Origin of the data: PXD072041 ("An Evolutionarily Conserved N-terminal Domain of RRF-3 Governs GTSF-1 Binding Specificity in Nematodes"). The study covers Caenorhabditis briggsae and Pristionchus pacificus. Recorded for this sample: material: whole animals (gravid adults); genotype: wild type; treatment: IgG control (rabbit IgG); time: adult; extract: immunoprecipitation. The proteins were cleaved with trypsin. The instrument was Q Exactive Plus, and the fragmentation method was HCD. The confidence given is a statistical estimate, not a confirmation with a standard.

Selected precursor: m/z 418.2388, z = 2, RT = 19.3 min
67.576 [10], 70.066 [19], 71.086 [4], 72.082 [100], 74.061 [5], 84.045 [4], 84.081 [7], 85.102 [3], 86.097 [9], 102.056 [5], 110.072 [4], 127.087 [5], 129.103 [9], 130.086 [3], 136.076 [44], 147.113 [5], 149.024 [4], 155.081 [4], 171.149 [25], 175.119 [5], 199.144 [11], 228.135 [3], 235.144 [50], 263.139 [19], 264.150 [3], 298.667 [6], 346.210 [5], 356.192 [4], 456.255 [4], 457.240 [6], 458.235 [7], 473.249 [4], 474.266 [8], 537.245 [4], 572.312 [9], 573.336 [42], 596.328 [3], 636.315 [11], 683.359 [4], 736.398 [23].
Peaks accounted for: 147.11: y1, 346.21: y3, 474.27: y4, 573.34: y5, 736.40: y6, 263.14: b2, 129.10: y1-H2O, 130.09: y1-NH3, 456.26: y4-H2O, 457.24: y4-NH3, 235.14: a2, 228.14: internal-VQ, 356.19: internal-VQQ, 72.08: immonium V, 84.05: immonium Q-NH3, 84.08: immonium K-NH3, 136.08: immonium Y
Candidates, best first:
#1 VYVQQAK	very strong, 99%
Calculated monoisotopic mass: 834.4600 Da | Explained intensity: 67% | Backbone bonds with an ion: 5 of 6 | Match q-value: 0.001